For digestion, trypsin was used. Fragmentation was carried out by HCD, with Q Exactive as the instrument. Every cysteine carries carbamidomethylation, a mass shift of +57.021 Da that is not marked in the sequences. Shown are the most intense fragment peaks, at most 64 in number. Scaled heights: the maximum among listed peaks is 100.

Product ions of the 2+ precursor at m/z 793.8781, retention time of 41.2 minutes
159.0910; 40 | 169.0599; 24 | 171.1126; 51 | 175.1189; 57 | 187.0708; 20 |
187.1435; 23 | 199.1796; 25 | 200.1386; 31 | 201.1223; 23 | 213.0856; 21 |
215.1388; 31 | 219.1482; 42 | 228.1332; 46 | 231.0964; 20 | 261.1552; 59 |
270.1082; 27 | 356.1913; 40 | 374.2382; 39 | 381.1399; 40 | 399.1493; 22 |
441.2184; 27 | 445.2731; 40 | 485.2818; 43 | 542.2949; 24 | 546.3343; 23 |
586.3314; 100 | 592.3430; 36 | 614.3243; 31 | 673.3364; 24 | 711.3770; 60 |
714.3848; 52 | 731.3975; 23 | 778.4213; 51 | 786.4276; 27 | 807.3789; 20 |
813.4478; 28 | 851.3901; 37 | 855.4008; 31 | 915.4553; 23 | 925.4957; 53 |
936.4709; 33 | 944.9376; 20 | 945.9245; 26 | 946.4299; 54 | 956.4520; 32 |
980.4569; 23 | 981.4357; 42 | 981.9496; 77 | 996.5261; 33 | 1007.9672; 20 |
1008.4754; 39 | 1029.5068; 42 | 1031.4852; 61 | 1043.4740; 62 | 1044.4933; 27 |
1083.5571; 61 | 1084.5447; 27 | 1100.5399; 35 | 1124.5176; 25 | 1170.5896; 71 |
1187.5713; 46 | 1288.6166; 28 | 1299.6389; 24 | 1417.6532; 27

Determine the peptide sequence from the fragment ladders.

Given a precursor m/z of 793.8781 and a charge of 2+, the neutral mass equals 1585.742 Da.

From a start of water plus a proton (19.018), the y ions read from the C-terminal end:
y? 261.1552: +242.1374 = a gap that may be E + L/I, or K + N (this step gives no order)
y? 374.2382: +113.0830 = L/I
y? 445.2731: +71.0349 = A
y? 592.3430: +147.0699 = F
y? 778.4213: +186.0783 = W
y? 925.4957: +147.0744 = F
y? 996.5261: +71.0304 = A
y? 1083.5571: +87.0310 = S
y? 1170.5896: +87.0325 = S
y? 1299.6389: +129.0493 = E
MH+ exceeds the last y ion by 287.11, corresponding to a gap that may be T + W (this step gives no order)

Reading, N- to C-terminus: <gap 287.11>ESSAFWFAL<gap 242.1374> (unresolved stretches are given as masses). L = Leu or Ile.

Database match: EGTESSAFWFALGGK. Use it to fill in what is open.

Gap 287.11 -> EGT (287.112)
Gap 242.1374 -> GGK (242.138)
The peptide's calculated mass is 1585.741 Da.

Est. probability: 99%
Annotation: immonium W 159.0910; b2-18 169.0599; b2 187.0708; internal LGG 228.1332; y3 261.1552; b3-18 270.1082; y4 374.2382; b4-18 399.1493; y5 445.2731; y6 592.3430; y7 778.4213; y8 925.4957; y9 996.5261; y10 1083.5571; y11 1170.5896; y12 1299.6389